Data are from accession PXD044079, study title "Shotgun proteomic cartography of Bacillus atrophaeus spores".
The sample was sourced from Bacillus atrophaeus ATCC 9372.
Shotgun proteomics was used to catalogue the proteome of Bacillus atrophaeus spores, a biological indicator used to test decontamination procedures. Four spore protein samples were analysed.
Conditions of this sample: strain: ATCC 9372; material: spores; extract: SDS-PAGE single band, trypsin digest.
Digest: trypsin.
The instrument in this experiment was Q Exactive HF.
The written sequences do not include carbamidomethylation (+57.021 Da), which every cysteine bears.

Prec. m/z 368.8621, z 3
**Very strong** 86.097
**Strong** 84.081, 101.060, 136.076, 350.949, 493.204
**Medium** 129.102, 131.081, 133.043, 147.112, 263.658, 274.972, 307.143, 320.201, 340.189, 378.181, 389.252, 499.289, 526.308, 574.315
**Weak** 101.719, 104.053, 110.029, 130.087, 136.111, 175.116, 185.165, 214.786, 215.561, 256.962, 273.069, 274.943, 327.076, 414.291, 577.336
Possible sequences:
  KQELIDACK: almost certain, 99%
Theoretical neutral mass: 1103.5645 Da
Mass error: -0.0 ppm
Source protein: Deacetylase (BATR1942_08405, A0ABN3Z9I4)
Residues: 63-71
Organism: Bacillus atrophaeus
Fragment ions: 147.11 (y_1); 307.14 (y_2); 378.18 (y_3); 493.20 (y_4); 499.29 (b_4); 129.10 (y_1-H2O); 130.09 (y_1-NH3); 84.08 (imm. K-NH3); 86.10 (imm. L/I); 133.04 (imm. C(cam))